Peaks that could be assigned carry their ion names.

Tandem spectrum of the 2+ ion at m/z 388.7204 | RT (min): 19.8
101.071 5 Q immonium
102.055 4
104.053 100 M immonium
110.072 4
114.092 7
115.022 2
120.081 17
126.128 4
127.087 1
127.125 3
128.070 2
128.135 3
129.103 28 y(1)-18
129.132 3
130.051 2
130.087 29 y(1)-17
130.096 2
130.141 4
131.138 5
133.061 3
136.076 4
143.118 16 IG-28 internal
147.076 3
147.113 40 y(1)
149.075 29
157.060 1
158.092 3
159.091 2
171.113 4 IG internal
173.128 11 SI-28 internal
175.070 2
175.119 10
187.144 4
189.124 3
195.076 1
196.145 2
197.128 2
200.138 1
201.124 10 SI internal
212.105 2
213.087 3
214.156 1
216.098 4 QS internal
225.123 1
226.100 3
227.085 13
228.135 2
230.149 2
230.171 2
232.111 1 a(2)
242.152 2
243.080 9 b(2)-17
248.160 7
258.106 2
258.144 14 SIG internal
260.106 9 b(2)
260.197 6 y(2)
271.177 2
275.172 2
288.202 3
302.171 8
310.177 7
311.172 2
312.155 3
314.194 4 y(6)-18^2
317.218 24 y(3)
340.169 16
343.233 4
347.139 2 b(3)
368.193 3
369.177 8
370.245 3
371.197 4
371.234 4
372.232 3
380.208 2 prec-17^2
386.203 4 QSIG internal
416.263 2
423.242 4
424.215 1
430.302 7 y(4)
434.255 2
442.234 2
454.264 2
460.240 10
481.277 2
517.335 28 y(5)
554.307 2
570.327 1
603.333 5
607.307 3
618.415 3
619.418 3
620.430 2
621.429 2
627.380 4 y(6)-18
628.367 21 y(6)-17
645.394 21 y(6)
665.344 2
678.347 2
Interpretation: MQSIGIK (99%)
Modifications: none
Theoretical neutral mass: 775.4262 Da
Matched intensity: 58%
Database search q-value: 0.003
Order taken from the database: none

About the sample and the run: Enzymatic digestion was performed using trypsin. Instrument used: Q Exactive HF. Fragmentation used: HCD.